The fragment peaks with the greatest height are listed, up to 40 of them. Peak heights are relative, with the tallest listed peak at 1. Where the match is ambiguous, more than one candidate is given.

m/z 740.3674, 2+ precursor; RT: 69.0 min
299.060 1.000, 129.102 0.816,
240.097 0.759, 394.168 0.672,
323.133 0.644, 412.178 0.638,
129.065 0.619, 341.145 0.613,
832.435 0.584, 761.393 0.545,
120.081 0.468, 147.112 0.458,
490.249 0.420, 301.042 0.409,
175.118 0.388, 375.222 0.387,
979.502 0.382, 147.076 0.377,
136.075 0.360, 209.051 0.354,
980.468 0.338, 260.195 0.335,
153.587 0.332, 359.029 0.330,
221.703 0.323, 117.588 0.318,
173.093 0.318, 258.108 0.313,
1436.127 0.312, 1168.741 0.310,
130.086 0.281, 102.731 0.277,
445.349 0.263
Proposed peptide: EQTAAFASAIDDLK
Match confidence: 99%
Modified residues: none
Elemental formula: C64H102N16O24
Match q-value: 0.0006
Measured neutral mass: 1478.720 Da
Identified fragments:
129.102,y1-H2O
240.097,b2-H2O
412.178,b4-H2O
341.145,b3-H2O
832.435,y8
761.393,y7
120.081,imm(F)
147.112,y1
490.249,y4
375.222,y3
979.502,y9
260.195,y2
173.093,internal TA
258.108,b2
130.086,y1-NH3

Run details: Organism(s): Nitrospira moscoviensis. Sample conditions: run type: fraction series; strain: M-1; genome: NZ_CP011801.1; material: cells; medium: NOB mineral salts medium with nitrite; setting: membrane bioreactor, steady state; extract: soluble protein fraction, high pH reversed-phase fractionated; fraction: high pH fraction 3. The enzyme used for digestion was trypsin. The measurements were made on Q Exactive.